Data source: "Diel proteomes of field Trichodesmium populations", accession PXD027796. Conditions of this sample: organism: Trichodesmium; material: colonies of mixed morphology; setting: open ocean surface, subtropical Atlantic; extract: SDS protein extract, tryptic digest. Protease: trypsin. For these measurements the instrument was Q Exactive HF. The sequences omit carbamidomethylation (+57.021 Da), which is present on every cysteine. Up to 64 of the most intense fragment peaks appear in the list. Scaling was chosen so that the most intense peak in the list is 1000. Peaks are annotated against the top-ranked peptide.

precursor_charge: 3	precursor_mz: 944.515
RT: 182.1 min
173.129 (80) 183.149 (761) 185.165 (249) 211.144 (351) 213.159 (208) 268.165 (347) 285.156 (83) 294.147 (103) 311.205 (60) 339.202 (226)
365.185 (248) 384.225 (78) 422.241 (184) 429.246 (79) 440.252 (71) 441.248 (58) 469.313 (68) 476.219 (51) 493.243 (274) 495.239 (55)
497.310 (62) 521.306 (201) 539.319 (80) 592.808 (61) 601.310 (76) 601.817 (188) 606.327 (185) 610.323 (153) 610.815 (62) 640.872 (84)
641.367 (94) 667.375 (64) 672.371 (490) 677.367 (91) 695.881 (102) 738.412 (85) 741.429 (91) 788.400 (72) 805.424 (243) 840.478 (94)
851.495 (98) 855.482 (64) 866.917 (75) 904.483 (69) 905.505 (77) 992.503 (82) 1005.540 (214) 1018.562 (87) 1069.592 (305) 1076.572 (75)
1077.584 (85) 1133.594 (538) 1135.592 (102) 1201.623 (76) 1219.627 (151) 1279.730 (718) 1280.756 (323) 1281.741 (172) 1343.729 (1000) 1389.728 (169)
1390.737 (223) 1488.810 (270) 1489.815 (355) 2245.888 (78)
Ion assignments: 294.15 y2, 365.19 y3, 493.24 y4, 606.33 y5, 677.37 y6, 805.42 y7, 904.48 y8, 1005.54 y9, 1076.57 y10, 1133.59 y11, 1343.73 y13, 672.37 y13++, 213.16 b2, 384.23 b4, 497.31 b5, 855.48 b8, 1018.56 b9, 1219.63 b11, 610.32 b11++, 1389.73 b13, 1488.81 b14, 429.25 y4-CH4SO, 476.22 y4-NH3, 741.43 y7-CH4SO, 788.40 y7-NH3, 1279.73 y13-CH4SO, 1201.62 b11-H2O, 601.31 b11-H2O++, 601.82 b11-NH3++, 905.51 b18-NH3++, 1069.59 b21-NH3++, 185.17 a2, 469.31 a5, 183.15 int(PI-CO), 211.14 int(PI), 268.17 int(PIG), 285.16 int(LNG), 339.20 int(PIGA), 440.25 int(PIGAT), 441.25 int(QAIQ), 539.32 int(PIGATV), 1077.58 y10 13C, 1390.74 b13 13C, 1489.82 b14 13C
Rank 1: VLNGLKETYNSLGVPIGATVQAIQAM(ox)K
Posterior probability: 0.99
Formula: C125H211N33O39S; Calculated mass: 2830.5263 Da; Bonds covered: 18 of 26; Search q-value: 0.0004; Measured neutral mass: 2830.523 Da; Residues the ladder does not order: V1-L2, N3-G4, K6-T8, N10-S11, L12-G13, P15-I16, M26-K27